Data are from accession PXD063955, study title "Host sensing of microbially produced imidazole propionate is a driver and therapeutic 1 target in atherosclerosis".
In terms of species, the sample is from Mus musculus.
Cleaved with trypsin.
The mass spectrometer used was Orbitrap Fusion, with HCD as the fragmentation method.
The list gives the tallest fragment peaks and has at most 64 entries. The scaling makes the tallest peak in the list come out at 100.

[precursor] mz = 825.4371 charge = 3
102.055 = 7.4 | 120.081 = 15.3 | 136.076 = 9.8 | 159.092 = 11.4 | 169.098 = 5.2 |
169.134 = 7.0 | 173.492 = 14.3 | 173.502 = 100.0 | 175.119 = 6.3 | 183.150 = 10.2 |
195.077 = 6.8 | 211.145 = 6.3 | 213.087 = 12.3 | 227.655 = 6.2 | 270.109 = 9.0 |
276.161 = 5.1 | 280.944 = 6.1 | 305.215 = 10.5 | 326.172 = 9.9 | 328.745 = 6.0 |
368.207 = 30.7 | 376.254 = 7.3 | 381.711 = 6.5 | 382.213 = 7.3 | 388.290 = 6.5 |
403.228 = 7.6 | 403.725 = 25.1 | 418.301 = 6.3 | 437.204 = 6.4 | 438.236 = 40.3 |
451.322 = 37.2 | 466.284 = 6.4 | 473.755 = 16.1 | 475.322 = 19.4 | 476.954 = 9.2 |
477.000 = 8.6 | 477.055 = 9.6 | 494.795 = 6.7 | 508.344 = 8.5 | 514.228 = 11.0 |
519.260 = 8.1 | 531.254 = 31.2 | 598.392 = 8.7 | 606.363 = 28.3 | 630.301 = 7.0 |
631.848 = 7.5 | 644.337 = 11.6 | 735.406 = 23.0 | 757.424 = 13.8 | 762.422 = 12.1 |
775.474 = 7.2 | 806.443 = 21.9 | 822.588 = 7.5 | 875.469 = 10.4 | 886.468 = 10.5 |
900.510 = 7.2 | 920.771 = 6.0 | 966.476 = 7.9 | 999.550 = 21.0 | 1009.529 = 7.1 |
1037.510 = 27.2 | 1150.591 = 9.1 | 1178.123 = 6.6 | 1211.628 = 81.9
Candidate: [TMTpro]-AVMEAC[Carbamidomethyl]ALLPDLEILPSGDR
Confidence in the match: 99%
Elemental formula: C101[13C]7H181N25[15N]2O34S2 | Monoisotopic mass: 2473.2881 Da | Intensity explained: 39% | Cleavages seen: 15 of 19 | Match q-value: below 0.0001 | Source protein: Multidrug resistance-associated protein 1 (Abcc1, O35379) | Species: Mus musculus | Neutral mass: 2473.289 Da | Residues the ladder does not order: P10-D11, P16-D19
Fragment annotation:
| m/z | ion |
|---|---|
| 175.119 | y1 |
| 531.254 | y5 |
| 644.337 | y6 |
| 757.424 | y7 |
| 886.468 | y8 |
| 999.550 | y9 |
| 1211.628 | y11 |
| 376.254 | b1 |
| 475.322 | b2 |
| 606.363 | b3 |
| 735.406 | b4 |
| 806.443 | b5 |
| 966.476 | b6 |
| 1037.510 | b7 |
| 1150.591 | b8 |
| 514.228 | y5-NH3 |
| 326.172 | int(LPD) |
| 102.055 | imm. E |
| 305.215 | tag ion |